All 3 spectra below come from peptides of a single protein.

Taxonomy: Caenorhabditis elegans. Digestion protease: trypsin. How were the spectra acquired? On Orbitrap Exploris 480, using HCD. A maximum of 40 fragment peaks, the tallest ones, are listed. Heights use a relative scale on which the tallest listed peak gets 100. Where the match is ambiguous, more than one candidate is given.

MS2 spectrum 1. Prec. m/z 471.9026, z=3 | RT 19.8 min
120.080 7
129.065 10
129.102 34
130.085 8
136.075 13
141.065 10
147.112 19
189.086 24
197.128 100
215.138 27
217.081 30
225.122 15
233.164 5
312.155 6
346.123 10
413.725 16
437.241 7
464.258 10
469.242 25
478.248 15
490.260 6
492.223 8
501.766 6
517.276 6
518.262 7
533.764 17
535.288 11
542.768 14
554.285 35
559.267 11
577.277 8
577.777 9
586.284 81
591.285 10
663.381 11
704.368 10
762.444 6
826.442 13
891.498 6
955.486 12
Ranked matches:
#1 ELSEEYKQM[Oxidation]LK - 0.99
Ions assigned:
ion	m/z
y1-H2O	129.102
y1-NH3	130.085
Y immonium	136.075
y1	147.112
internal-SE-CO	189.086
a2	215.138
internal-SE	217.081
b2-H2O	225.122
b3-H2O	312.155
internal-SEE	346.123
y6++	413.725
y7-H2O++	469.242
y7++	478.248
y4-H2O	517.276
y4-NH3	518.262
y8-H2O++	533.764
y4	535.288
y8++	542.768
y9-CH4SO++	554.285
y9-H2O++	577.277
y9-NH3++	577.777
y9++	586.284
y5	663.381
y6-CH4SO	762.444
y6	826.442
y7	955.486

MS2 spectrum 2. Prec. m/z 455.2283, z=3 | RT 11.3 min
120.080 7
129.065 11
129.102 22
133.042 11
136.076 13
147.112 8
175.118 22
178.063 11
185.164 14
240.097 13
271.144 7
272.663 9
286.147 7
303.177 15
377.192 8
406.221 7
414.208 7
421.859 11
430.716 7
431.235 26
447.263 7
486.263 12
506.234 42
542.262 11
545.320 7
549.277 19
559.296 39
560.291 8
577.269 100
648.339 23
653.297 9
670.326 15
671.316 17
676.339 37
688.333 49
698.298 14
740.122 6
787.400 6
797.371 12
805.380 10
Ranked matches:
#1 RGYEAVEQQQR - 0.99
Ions assigned:
ion	m/z
Y immonium	136.076
y1	175.118
y2-NH3	286.147
y2	303.177
b3	377.192
y3-NH3	414.208
y3	431.235
b4	506.234
y4-NH3	542.262
a5	549.277
y4	559.296
b5	577.269
a6	648.339
y5-H2O	670.326
b6	676.339
y5	688.333
y6	787.400
b7	805.380

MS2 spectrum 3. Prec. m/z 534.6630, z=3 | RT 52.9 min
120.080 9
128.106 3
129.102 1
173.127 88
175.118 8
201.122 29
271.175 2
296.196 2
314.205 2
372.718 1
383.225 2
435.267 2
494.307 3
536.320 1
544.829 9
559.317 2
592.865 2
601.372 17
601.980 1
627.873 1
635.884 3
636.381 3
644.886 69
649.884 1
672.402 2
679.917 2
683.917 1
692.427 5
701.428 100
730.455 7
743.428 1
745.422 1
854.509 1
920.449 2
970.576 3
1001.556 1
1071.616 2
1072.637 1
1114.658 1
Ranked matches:
#1 SIISLTTRPVVFLR - 0.99
Ions assigned:
ion	m/z
F immonium	120.080
a2	173.127
y1	175.118
b2	201.122
y2-NH3	271.175
b3-H2O	296.196
b3	314.205
b4-H2O	383.225
y3	435.267
y8++	494.307
y9-NH3++	536.320
y9++	544.829
y10-NH3++	592.865
y10++	601.372
y11-H2O++	635.884
y11-H2O++ isotope	636.381
y11++	644.886
y12-H2O++	692.427
y12++	701.428
y6	730.455
b8-H2O	854.509
y8-NH3	970.576
y9-NH3	1071.616

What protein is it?
Vitellogenin-1 (vit-1, P55155).